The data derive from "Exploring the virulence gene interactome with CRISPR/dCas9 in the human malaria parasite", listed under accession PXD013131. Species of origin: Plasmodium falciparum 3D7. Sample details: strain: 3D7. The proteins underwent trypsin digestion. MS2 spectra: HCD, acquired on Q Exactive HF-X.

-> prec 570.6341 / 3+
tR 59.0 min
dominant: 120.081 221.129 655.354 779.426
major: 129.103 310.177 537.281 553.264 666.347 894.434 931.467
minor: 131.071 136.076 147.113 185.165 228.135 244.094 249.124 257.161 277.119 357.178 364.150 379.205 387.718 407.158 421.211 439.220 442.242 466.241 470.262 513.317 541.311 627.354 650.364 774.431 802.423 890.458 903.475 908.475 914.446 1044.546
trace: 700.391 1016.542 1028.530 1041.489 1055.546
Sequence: LRDGVNFEIINEYK
Match probability: 99%
Molecular formula: C77H120N20O24 | Calculated monoisotopic mass: 1708.8784 Da | Error: +1.2 ppm | Explained intensity: 73% | Species: Plasmodium falciparum | Order taken from the database: L1-G4
Peak labels: 120.081 (immonium F), 129.103 (y(1)-H2O), 136.076 (immonium Y), 147.113 (y(1)), 228.135 (int(IN)), 244.094 (int(NE)), 249.124 (int(FE-CO)), 277.119 (int(FE)), 310.177 (y(2)), 357.178 (int(INE)), 407.158 (int(NEY)), 421.211 (y(3)-H2O), 439.220 (y(3)), 442.242 (b(4)), 466.241 (b(8)(2+)), 470.262 (int(EIIN)), 513.317 (a(5)), 541.311 (b(5)), 553.264 (y(4)), 655.354 (b(6)), 666.347 (y(5)), 774.431 (a(7)), 779.426 (y(6)), 802.423 (b(7)), 890.458 (y(7)-H2O), 903.475 (a(8)), 908.475 (y(7)), 914.446 (b(8)-NH3), 931.467 (b(8)), 1044.546 (b(9)), 1055.546 (y(8))